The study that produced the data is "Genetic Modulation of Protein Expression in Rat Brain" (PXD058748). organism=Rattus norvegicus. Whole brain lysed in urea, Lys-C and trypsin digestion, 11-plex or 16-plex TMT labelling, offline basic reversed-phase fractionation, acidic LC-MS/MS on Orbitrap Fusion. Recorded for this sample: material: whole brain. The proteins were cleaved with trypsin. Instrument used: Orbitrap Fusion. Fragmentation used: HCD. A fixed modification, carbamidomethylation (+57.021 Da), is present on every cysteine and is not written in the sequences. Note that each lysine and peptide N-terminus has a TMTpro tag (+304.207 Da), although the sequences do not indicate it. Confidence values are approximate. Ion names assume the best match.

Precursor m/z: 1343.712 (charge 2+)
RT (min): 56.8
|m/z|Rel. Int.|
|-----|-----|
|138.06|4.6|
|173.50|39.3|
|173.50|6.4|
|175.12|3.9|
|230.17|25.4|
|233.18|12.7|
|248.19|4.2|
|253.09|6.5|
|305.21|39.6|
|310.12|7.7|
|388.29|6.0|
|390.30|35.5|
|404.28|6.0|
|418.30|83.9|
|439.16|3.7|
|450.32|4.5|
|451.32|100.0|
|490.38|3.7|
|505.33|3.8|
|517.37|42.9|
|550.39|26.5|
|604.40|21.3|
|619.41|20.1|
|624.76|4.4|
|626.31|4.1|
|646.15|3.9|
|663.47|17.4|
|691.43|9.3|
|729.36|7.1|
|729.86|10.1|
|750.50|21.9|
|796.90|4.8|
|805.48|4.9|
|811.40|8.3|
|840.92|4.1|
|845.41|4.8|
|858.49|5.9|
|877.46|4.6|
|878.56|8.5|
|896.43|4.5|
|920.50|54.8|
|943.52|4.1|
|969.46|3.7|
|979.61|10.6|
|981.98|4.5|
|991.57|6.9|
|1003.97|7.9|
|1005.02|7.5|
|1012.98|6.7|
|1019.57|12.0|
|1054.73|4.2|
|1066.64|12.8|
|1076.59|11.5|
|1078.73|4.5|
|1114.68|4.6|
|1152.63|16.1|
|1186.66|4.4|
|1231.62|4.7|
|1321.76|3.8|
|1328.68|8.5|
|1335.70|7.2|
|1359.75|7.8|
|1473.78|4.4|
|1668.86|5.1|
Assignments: 451.32 [y1 +K] | 550.39 [y2 +V] | 663.47 [y3 +L] | 750.50 [y4 +S] | 878.56 [y5 +Q] | 979.61 [y6 +T] | 1066.64 [y7 +S] | 1473.78 [y10 +DEY] | 418.30 [b1 +I] | 517.37 [b2 +V] | 604.40 [b3 +S] | 691.43 [b4 +S] | 805.48 [b5 +N] | 920.50 [b6 +D] | 1019.57 [b7 +V] | 1076.59 [b8 +G] | 1328.68 [b10 +HD] | 729.36 [b11++ +E] | 845.41 [b13-H2O++] | 1003.97 [b16-NH3++] | 390.30 [a1] | 991.57 [a7] | 253.09 [internal HD] | 310.12 [internal GHD] | 439.16 [internal GHDE] | 305.21 [intact tag] | 729.86 [b11++ iso1]
Proposed peptide: IVSSNDVGHDEYSTQSLVK, probability 99%
Modified residues: only the fixed ones
Elemental formula: C104[13C]14H190N26[15N]4O40
Matched intensity: 68%
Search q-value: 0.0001
From protein: Spectrin beta chain (Sptbn1, A6JQC5)
Protein positions: 766-784
Protein's organism: Rattus norvegicus